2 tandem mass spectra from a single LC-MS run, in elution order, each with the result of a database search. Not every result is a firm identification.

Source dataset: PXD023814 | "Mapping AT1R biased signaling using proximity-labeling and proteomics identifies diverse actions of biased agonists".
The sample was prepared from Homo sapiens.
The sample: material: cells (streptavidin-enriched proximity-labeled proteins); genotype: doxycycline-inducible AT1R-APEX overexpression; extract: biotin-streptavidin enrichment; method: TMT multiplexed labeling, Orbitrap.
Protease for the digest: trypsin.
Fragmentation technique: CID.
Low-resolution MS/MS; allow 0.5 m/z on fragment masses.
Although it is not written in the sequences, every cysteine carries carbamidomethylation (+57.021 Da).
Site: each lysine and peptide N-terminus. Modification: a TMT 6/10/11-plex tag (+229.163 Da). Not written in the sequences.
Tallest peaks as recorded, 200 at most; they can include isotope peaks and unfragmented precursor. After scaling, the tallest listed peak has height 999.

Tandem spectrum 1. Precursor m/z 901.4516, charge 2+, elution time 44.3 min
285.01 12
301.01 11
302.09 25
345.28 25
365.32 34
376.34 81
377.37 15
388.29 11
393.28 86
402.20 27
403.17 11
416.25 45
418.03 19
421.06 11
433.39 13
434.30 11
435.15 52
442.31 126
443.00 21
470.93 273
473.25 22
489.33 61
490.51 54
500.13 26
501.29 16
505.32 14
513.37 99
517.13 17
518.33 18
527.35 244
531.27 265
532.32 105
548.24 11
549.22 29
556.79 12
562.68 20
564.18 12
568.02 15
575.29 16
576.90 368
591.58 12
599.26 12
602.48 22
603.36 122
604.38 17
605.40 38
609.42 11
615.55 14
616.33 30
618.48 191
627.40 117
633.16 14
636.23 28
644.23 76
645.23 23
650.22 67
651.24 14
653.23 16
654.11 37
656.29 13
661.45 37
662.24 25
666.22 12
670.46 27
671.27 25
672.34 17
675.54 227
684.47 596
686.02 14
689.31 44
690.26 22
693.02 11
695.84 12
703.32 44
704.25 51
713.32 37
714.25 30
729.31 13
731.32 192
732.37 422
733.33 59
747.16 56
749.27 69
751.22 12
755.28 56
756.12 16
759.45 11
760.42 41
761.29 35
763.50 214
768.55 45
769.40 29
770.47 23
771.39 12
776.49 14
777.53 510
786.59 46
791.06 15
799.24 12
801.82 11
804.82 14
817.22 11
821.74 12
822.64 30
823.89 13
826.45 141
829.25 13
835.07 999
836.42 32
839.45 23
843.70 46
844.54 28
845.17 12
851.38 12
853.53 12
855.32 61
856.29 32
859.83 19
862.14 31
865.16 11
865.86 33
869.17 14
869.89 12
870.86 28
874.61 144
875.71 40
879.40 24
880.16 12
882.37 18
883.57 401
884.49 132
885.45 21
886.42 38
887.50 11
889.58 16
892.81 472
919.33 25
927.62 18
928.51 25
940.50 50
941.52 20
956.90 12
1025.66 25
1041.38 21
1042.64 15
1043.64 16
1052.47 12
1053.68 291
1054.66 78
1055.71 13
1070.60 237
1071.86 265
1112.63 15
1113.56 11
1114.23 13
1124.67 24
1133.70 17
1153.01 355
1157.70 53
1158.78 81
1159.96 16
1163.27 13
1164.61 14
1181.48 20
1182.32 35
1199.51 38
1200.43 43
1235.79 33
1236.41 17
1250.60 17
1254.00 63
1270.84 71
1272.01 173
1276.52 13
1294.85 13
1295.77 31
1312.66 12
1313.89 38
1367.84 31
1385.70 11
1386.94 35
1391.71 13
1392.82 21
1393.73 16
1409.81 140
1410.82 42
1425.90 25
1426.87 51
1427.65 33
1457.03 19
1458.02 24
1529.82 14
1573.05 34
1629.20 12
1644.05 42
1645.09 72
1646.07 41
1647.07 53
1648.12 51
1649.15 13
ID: YPIEHGIITNWDD
Probability correct: 0.99
Close rivals: none
Modifications: only the fixed ones
Error: +0.1 ppm
Precursor neutral mass: 1800.889 Da
What each peak is: y3+ at 435.15, y4+ at 549.22, y5+ at 650.22, y6+ at 763.50, y9+ at 1070.60, y10+ at 1199.51, y12+ at 1409.81, b1+ at 393.28, b3+ at 603.36, b4+ at 732.37, b8+ at 1153.01, b8++ at 576.90, b9+ at 1254.00, b9++ at 627.40, b10+ at 1367.84, b10++ at 684.47, b11++ at 777.53, b12++ at 835.07, y4-H2O+ at 531.27, y9-NH3+ at 1053.68, y11-NH3+ at 1295.77, y12-NH3+ at 1392.82, b9-H2O+ at 1235.79, a1+ at 365.32, prec-H2O++ at 892.81, b3+ iso1 at 604.38, y5+ iso1 at 651.24, b4+ iso1 at 733.33, y9-NH3+ iso1 at 1054.66, y12-NH3+ iso1 at 1393.73, y12+ iso1 at 1410.82

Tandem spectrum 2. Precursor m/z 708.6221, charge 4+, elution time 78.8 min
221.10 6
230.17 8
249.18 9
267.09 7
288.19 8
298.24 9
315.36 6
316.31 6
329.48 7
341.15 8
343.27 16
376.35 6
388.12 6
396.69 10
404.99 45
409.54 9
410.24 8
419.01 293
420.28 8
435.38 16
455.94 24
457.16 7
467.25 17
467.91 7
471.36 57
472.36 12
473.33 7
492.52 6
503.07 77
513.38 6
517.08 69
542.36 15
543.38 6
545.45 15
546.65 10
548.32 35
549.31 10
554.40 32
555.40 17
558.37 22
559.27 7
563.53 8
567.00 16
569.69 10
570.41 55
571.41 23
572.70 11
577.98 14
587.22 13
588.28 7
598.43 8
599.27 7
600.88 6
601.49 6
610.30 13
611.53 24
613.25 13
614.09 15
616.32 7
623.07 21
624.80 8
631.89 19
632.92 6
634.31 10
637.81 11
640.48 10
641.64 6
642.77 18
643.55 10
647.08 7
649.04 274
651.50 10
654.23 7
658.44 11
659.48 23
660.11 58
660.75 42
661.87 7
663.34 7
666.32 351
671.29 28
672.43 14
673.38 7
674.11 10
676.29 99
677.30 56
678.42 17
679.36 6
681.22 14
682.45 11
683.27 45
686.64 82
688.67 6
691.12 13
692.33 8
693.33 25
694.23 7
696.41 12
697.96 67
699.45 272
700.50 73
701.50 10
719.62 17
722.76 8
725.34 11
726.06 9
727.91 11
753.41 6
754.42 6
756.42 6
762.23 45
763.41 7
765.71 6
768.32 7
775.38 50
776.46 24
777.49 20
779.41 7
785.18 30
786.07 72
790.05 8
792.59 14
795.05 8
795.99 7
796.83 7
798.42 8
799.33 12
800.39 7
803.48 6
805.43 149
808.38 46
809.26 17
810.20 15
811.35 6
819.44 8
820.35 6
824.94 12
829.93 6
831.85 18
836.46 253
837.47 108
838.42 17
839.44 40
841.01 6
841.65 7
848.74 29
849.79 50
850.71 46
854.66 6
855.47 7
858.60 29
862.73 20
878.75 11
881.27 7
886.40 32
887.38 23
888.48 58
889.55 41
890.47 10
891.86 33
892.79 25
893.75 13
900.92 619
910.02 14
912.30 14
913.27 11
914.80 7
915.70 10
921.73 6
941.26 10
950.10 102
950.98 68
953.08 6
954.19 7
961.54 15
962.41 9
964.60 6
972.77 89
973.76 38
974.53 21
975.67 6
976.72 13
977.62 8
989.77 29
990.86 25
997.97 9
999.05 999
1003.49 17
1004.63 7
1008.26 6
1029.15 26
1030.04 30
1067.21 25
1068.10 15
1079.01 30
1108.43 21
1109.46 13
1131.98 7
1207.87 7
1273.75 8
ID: unknown
Precursor neutral mass: 2830.459 Da